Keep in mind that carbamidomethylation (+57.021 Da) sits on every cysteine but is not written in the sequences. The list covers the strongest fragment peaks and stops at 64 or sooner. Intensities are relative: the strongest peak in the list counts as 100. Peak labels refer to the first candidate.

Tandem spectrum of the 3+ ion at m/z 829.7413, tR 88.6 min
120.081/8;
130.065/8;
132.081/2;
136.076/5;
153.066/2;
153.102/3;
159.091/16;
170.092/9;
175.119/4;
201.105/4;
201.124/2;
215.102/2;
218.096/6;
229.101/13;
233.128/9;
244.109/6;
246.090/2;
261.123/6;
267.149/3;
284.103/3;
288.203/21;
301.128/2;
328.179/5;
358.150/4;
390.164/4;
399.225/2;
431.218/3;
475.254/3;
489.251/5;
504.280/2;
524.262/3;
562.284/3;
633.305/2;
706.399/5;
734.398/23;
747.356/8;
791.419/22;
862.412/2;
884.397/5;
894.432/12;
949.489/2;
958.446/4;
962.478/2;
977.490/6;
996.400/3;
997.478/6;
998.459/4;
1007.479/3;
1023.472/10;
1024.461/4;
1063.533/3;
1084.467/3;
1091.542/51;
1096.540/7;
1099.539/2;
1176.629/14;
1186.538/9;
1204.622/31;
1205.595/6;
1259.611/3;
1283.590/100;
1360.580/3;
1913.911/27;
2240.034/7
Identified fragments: 1283.590 [y10], 1091.542 [b9], 1204.622 [b10], 734.398 [b6], 791.419 [b7], 288.203 [y2], 159.091 [immonium W], 1176.629 [a10], 894.432 [y7], 1023.472 [y8], 233.128 [internal PY-CO], 1186.538 [y9], 120.081 [immonium F], 747.356 [y6], 261.123 [internal PY], 244.109 [internal GW], 977.490 [b8], 489.251 [b8^2+], 706.399 [a6], 136.076 [immonium Y], 358.150 [internal GWN], 390.164 [internal PYE], 175.119 [y1], 524.262 [b4], 504.280 [y4], 301.128 [internal WN], 862.412 [b14-NH3^2+]
Call: RYFGPIGWNIPYEFNETDLR - 99%
Elemental formula: C117H163N29O32 | Theoretical neutral mass: 2486.2019 Da | Precursor mass error: +0.1 ppm | Share of listed intensity explained: 69% | Bonds covered: 13 of 19 | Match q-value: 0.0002 | Protein: Dynein axonemal heavy chain 7 (Dhc36C, A0A6H2EJG3) | Taxon: Drosophila melanogaster | Precursor neutral mass: 2486.202 Da | Order taken from the database: R1-G4, P5-I6, N15-E16, T17-D18

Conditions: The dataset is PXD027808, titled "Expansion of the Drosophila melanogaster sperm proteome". Sample source (organism): Drosophila melanogaster. Sample conditions: strain: w1118; material: sperm from seminal vesicles; time: 7 days old; medium: cornmeal medium. The protein sample was treated with trypsin for digestion. The instrument used was Q Exactive.